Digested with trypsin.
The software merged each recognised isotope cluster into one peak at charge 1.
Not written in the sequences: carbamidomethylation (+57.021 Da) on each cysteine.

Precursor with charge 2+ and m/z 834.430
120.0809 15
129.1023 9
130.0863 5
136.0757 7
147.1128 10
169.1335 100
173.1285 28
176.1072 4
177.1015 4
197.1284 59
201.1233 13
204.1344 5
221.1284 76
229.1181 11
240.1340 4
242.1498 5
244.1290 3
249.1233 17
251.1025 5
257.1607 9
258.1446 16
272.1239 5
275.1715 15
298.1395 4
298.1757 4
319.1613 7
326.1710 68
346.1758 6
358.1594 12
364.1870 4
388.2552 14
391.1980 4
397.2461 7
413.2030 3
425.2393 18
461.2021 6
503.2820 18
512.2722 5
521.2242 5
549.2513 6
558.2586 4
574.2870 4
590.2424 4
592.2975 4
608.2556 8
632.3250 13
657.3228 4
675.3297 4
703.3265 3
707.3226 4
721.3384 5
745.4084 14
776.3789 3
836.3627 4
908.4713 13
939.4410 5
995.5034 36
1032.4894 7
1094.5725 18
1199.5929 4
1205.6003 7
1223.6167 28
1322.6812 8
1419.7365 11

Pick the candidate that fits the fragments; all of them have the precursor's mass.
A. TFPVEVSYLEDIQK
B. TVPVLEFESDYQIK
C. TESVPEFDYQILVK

TFPVEVSYLEDIQK, option A.

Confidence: 99%
Marked peaks: 147.1128 y1, 275.1715 y2, 388.2552 y3, 503.2820 y4, 632.3250 y5, 745.4084 y6, 908.4713 y7, 995.5034 y8, 1094.5725 y9, 1223.6167 y10, 1322.6812 y11, 1419.7365 y12, 249.1233 b2, 346.1758 b3, 574.2870 b5, 129.1023 y1-18, 130.0863 y1-17, 257.1607 y2-18, 258.1446 y2-17, 1205.6003 y10-18, 221.1284 a2, 169.1335 int(PV-28), 197.1284 int(PV), 201.1233 int(VE-28), 229.1181 int(VE), 242.1498 int(IQ), 251.1025 int(SY), 326.1710 int(PVE), 358.1594 int(LED), 364.1870 int(SYL), 425.2393 int(PVEV), 512.2722 int(PVEVS), 521.2242 int(YLED), 675.3297 int(PVEVSY), 120.0809 imm(F), 136.0757 imm(Y)